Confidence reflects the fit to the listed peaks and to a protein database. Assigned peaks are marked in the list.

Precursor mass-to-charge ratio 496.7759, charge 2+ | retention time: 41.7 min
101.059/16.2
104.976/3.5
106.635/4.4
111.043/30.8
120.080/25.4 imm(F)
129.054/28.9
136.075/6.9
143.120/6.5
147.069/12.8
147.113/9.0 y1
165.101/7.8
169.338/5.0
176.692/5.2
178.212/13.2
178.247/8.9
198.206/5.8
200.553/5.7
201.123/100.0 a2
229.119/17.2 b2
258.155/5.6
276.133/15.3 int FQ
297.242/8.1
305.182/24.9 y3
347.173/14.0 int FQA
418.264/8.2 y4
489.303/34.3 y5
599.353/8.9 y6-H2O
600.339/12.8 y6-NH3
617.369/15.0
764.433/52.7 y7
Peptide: DIFQAISAK
How sure: near certain
Modifications: none; Formula: C45H73N11O14; Precursor mass error: +3.4 ppm; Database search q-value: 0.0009; Measured neutral mass: 991.537 Da; Residues the ladder does not order: D1-I2, F3-Q4, S7-A8

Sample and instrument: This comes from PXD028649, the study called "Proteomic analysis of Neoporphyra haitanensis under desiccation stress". The sample analysed here came from Pyropia haitanensis. The study asks how the intertidal red alga Neoporphyra haitanensis responds at the protein level to desiccation and rehydration cycling. Thalli were air-dried to set relative water contents and then rehydrated. These runs compare fully hydrated thalli with thalli dried to 5% relative water content, using label-free proteomics. Proteins were digested with trypsin. Instrument and fragmentation method: Orbitrap Fusion Lumos, HCD.